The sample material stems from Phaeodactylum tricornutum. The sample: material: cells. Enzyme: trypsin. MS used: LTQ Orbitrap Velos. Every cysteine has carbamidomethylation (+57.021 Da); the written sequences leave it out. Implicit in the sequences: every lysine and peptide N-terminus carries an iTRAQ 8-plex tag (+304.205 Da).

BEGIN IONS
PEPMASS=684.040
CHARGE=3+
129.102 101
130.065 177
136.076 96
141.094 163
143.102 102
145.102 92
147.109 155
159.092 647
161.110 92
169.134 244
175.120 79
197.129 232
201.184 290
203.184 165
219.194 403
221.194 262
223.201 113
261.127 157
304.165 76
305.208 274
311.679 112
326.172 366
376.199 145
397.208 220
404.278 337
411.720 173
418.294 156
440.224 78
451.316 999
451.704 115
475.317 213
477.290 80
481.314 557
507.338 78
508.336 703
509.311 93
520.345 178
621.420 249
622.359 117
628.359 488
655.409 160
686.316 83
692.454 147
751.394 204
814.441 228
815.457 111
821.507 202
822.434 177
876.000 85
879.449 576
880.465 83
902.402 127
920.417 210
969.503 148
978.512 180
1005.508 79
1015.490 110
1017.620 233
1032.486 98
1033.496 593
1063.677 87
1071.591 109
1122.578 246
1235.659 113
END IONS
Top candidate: M(+15.99)M(+15.99)SFSIPVEAIGK
Estimated probability: 99%
Mods: oxidation on M1 and oxidation on M2; Chemical formula: C77[13C]14H152N20[15N]2O26S2; Theoretical neutral mass: 2049.1100 Da; Bond coverage: 8 of 12; Residues whose order the peaks leave open: M1-S3, F4-S5, P7-V8
Interpreted peaks:
y1: 451.32
y2: 508.34
b6: 1033.50
int. PVE: 326.17
y3: 621.42
y7: 1017.62
int. PVEA: 397.21
b5: 920.42
y5: 821.51
b6-CH4SO: 969.50
y4: 692.45
b5-H2O: 902.40
b6-H2O: 1015.49
y7 2+: 509.31
b3: 686.32